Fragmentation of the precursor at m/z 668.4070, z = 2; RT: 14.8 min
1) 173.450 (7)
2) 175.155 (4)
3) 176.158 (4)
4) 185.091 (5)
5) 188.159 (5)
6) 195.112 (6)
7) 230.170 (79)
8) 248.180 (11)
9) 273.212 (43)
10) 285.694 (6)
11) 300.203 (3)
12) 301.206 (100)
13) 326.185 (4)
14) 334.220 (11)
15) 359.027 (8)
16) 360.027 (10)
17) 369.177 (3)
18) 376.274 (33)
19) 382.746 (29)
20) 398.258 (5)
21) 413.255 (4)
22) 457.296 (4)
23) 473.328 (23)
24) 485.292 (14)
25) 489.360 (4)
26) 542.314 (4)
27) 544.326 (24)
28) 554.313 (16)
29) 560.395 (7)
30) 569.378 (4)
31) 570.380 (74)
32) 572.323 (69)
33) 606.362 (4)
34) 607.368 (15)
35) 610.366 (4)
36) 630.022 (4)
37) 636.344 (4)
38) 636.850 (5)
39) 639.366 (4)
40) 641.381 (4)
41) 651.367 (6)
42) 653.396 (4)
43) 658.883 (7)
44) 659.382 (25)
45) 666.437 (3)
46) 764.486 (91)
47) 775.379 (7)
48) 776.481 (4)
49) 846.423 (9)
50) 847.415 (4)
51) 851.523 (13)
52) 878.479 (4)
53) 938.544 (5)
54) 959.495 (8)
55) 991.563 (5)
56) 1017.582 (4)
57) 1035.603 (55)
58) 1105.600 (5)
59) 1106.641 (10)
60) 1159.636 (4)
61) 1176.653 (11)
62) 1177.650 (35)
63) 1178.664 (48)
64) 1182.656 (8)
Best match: (tmt)-APSSPPPPK(tmt) [0.99]
Mods: a TMT 6/10/11-plex tag on the N-terminus and a TMT 6/10/11-plex tag on K9
Monoisotopic mass: 1334.7964 Da
Error: +2.3 ppm
Intensity explained: 68%
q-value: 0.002
Observed mass: 1334.799 Da
Ions assigned: {"301.206": "b1", "764.486": "y5", "230.170": "cleaved tag", "570.380": "y3", "572.323": "b4", "1035.603": "y8", "273.212": "a1", "376.274": "y1", "382.746": "y5++", "544.326": "a4", "473.328": "y2", "554.313": "b4-H2O", "485.292": "b3", "851.523": "y6", "334.220": "y4++", "195.112": "int PP", "651.367": "b5-H2O", "938.544": "y7", "185.091": "int PS", "398.258": "b2", "1017.582": "y8-H2O", "457.296": "a3", "369.177": "int PSSP"}

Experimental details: The sample was taken from Arabidopsis thaliana. Experimental condition: material: seedling. Proteins were cut into peptides with trypsin. Which instrument and fragmentation? Q Exactive and HCD.